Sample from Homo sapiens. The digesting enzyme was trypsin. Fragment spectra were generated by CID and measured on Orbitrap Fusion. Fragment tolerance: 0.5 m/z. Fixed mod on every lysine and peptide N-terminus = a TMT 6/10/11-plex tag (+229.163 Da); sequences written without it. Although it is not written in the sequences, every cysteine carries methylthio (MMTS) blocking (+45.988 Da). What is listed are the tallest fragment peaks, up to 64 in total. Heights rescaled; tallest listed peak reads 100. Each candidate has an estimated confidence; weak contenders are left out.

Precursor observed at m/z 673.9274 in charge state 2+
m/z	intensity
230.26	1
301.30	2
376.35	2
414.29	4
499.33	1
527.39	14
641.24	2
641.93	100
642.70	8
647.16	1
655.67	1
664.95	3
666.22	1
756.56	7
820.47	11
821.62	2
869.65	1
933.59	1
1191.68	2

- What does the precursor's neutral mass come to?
  1345.840 Da [(m/z − 1.00728) × 2].

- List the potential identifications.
  ALLPSM(ox)IK
Certainty: very strong, 99%

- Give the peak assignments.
  b1 at 301.30, y1 at 376.35, b2 at 414.29, b3 at 527.39, precursor-H2O(2+) at 664.95, y5 at 820.47, y5 M+1 at 821.62, y6 at 933.59

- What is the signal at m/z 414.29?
  The ion observed at m/z 414.29 is b2. It represents the first 2 residues (AL), charge 1+.